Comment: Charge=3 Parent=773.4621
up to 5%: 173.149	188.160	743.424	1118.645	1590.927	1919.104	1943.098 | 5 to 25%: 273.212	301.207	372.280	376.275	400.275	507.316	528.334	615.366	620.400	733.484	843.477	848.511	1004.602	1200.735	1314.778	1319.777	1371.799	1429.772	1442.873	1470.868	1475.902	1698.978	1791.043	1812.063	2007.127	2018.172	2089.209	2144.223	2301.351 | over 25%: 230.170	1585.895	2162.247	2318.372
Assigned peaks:
precursor 2318.372
intact tag 230.170
b11 1585.895
b1 301.207
y9 1475.902
b6 843.477
y4 733.484
y1 376.275
b2 400.275
y2 507.316
b12 1698.978
b3 528.334
b9 1371.799
a1 273.212
b13 1812.063
y3 620.400
y5 848.511
a10 1442.873
b8 1314.778
y14 2018.172
b7 1200.735
b4 615.366
b10 1470.868
y7 1004.602
a2 372.280
y12 1791.043
y13 1919.104
y8 1118.645
y10 1590.927
b14 1943.098
Leading candidate: [TMT6plex]-AVQSLDK[TMT6plex]NGVDLLMK[TMT6plex]
Certainty: 99%
Competing matches: none found
Elemental formula: C94[13C]12H183N22[15N]3O29S
Calculated mass: 2317.3648 Da
Precursor error: -0.1 ppm
Explained intensity: 79%
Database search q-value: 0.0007
Protein: Actin-related protein 2/3 complex subunit 5 (ARPC5, O15511)
Organism: Homo sapiens
Neutral mass: 2317.364 Da
Order taken from the database: none

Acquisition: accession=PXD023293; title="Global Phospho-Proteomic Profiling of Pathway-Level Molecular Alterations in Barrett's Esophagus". This one is from Homo sapiens. Sample details: material: esophageal biopsy; multiplexed: Barrett's esophagus, paired adjacent normal and non-Barrett's control biopsies. The proteins were cleaved with trypsin. The data come from Q Exactive HF-X. Processing: isotope clusters collapsed and converted to charge 1; other peaks left as measured.